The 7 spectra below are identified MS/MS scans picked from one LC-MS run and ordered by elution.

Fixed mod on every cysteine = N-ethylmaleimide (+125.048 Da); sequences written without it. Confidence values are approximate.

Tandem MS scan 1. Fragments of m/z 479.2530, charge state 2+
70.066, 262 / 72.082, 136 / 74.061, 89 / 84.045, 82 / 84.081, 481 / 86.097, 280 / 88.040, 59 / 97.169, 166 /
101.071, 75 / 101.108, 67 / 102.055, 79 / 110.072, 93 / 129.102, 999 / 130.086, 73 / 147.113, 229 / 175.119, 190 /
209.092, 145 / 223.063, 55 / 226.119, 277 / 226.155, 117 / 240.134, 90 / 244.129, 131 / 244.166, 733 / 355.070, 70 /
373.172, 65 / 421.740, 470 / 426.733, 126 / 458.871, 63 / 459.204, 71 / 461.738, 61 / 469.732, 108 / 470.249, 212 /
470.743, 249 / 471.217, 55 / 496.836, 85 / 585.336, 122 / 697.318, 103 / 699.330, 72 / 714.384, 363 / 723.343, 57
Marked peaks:
70.066 Imm-P
84.045 Imm-E-H2O
84.081 Imm-K-NH3
86.097 Imm-L/I
88.040 a1
101.108 Imm-K
102.055 Imm-E
129.102 y1-H2O
130.086 y1-NH3
147.113 y1
226.119 b2-H2O
226.155 y2-H2O
244.129 b2
244.166 y2
373.172 b3
421.740 y7^2+
470.249 prec-H2O^2+
470.743 prec-NH3^2+
471.217 int ENNL
585.336 y5
697.318 b6-NH3
714.384 y6
Sequences that fit:
1. DKENNLPK | 99%
Error: -1.3 ppm; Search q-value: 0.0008; Observed mass: 956.491 Da; Residues whose order the peaks leave open: N4-L6

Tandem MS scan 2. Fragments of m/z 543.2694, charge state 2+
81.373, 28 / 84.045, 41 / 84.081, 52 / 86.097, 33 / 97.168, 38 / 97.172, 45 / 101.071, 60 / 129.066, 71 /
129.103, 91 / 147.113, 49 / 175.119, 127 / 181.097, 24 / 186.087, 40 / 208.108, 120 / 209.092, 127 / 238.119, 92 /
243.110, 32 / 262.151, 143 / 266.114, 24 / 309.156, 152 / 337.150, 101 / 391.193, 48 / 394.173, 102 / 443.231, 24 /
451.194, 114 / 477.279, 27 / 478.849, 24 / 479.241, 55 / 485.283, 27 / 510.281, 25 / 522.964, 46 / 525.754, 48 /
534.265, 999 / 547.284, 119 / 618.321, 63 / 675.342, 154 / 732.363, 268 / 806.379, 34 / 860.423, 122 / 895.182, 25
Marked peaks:
84.045 Imm-E-H2O
101.071 a1
129.066 int GA
175.119 y1
186.087 int GAG
208.108 b2-H2O
209.092 b2-NH3
243.110 int GAGG
262.151 y2
266.114 b3-NH3
337.150 b4-NH3
391.193 y3
394.173 b5-NH3
451.194 b6-NH3
479.241 y11^2+
534.265 prec-H2O^2+
547.284 y5
618.321 y6
675.342 y7
732.363 y8
806.379 b10-H2O
860.423 y10
Sequences that fit:
1. QPGAGGAGVESR | 99%
Error: -1.7 ppm; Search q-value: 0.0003; Observed mass: 1084.524 Da; Residues whose order the peaks leave open: G3-A4, G8-V9

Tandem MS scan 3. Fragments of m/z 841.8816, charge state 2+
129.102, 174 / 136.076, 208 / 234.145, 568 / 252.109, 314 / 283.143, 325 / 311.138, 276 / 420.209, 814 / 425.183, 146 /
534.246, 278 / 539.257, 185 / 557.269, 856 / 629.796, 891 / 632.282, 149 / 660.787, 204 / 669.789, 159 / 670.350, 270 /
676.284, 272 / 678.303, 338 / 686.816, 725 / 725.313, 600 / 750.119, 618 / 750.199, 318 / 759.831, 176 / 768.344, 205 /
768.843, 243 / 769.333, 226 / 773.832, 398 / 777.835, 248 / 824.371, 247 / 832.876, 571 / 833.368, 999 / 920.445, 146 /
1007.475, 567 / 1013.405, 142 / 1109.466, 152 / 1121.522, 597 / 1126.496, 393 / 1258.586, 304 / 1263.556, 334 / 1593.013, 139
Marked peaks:
129.102 y1-H2O
136.076 Imm-Y
234.145 y2
252.109 int NH
283.143 a2
311.138 b2
420.209 y4
425.183 b3
539.257 y5-H2O
557.269 y5
629.796 y11^2+
632.282 b10^2+
660.787 b11^2+
670.350 y6
676.284 b5
678.303 y12-NH3^2+
686.816 y12^2+
725.313 b12^2+
759.831 b13-H2O^2+
768.344 y13^2+
768.843 y13^2+ iso1
832.876 prec-H2O^2+
833.368 prec-NH3^2+
920.445 y8
1007.475 y9
1013.405 b8
1109.466 b9-NH3
1121.522 y10
1126.496 b9
1258.586 y11
1263.556 b10
Sequences that fit:
1. FYNHNSSYIHGESK | 99%
Error: +0.1 ppm; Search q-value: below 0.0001; Observed mass: 1681.749 Da; Residues whose order the peaks leave open: S7-Y8, S13-K14

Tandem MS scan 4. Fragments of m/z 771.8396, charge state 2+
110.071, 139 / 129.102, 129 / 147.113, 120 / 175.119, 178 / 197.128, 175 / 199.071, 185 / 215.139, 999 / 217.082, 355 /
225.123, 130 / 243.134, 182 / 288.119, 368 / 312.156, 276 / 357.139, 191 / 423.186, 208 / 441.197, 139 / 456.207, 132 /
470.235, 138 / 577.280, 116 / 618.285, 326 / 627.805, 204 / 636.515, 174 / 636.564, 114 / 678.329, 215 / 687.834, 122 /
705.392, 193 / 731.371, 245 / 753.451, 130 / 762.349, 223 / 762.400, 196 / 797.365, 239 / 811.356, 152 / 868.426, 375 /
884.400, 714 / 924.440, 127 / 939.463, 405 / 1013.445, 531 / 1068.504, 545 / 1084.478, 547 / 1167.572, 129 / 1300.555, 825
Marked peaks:
129.102 y1-H2O
147.113 y1
199.071 int SE-H2O
215.139 a2
217.082 int SE
225.123 b2-H2O
243.134 b2
288.119 int SEA
312.156 b3-H2O
441.197 b4-H2O
577.280 y5
797.365 y7
884.400 y8
1013.445 y9
1084.478 y10
1300.555 y12
Sequences that fit:
1. EISEAESGYETAEK | 90%
Error: -5.6 ppm; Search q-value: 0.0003; Observed mass: 1541.665 Da; Residues whose order the peaks leave open: E1-I2, S3-E4, G8-Y9, E10-E13

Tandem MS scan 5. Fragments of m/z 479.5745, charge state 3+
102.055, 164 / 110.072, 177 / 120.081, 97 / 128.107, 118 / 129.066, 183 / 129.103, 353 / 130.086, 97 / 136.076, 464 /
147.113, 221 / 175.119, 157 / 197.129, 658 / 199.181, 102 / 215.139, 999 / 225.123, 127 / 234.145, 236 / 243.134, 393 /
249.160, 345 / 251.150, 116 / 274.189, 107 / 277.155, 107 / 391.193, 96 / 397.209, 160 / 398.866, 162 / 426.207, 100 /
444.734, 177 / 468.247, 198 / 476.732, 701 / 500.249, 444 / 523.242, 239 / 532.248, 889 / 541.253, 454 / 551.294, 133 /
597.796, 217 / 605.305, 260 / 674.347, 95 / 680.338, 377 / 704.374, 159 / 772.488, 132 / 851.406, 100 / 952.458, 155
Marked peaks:
102.055 a1
110.072 Imm-H
129.103 y1-H2O
130.086 y1-NH3
136.076 Imm-Y
147.113 y1
215.139 a2
225.123 b2-H2O
234.145 y2
243.134 b2
397.209 y3
398.866 y10^3+
426.207 y7^2+
444.734 y8-CH4SO^2+
468.247 y4
476.732 y8^2+
532.248 y9-H2O^2+
541.253 y9^2+
597.796 y10^2+
605.305 y5
704.374 y6
851.406 y7
952.458 y8
Sequences that fit:
1. EIIETM[Oxidation]VHAYSK | 99%
Error: -0.0 ppm; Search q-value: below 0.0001; Observed mass: 1435.702 Da; Residues whose order the peaks leave open: E1-I2

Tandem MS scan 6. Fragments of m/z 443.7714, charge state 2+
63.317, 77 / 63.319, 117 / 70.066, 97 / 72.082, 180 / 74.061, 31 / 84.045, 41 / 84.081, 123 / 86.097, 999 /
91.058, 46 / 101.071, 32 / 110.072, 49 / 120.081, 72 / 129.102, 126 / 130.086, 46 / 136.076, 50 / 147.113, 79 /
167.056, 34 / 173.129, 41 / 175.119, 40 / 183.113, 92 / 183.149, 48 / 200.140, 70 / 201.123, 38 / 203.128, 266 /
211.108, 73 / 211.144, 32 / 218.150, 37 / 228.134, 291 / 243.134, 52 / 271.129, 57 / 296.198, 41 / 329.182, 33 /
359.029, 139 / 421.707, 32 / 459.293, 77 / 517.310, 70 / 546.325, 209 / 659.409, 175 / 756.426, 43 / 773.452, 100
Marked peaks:
84.045 Imm-Q-NH3
84.081 Imm-K-NH3
86.097 Imm-L/I
101.071 Imm-Q
129.102 y1-H2O
130.086 y1-NH3
147.113 y1
200.140 a2
201.123 y2-NH3
211.108 b2-NH3
218.150 y2
228.134 b2
329.182 y3-NH3
459.293 y4
546.325 y5
659.409 y6
756.426 y7-NH3
773.452 y7
Sequences that fit:
1. LNISLQAK | 99%
Error: -0.1 ppm; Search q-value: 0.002; Observed mass: 885.528 Da; Residues whose order the peaks leave open: L5-Q6

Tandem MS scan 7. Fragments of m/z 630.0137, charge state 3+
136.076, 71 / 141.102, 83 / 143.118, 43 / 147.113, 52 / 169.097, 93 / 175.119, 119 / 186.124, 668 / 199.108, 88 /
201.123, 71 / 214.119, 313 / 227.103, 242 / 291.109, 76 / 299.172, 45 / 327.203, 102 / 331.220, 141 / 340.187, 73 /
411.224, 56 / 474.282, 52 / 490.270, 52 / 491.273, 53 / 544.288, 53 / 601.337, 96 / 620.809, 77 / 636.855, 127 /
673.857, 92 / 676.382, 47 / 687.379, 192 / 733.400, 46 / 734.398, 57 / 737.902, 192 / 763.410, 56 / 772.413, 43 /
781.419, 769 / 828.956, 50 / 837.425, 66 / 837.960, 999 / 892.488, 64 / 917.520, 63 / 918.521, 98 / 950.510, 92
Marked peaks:
175.119 y1
186.124 a2
201.123 int LS
214.119 b2
299.172 int NAL
327.203 b3
331.220 y2
601.337 y11^2+
636.855 y12^2+
737.902 y14^2+
772.413 y15-H2O^2+
781.419 y15^2+
828.956 y16-H2O^2+
837.960 y16^2+
Sequences that fit:
1. NVLSTTASSVNALIADRR | 90%
Error: +1.0 ppm; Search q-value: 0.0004; Observed mass: 1887.019 Da; Residues whose order the peaks leave open: N1-V2, S8-D16

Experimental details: Sample source (organism): Drosophila melanogaster. S2R+ cells depleted by dsRNA over 6 days, MG132 for 6 h before RIPA lysis; SILAC heavy/light lysates mixed 1:1, in-gel trypsin digestion, C18 StageTips; LC-MS/MS on Q Exactive Plus, MaxQuant quantification. Cleaved with trypsin. Instrument: Q Exactive Plus, HCD.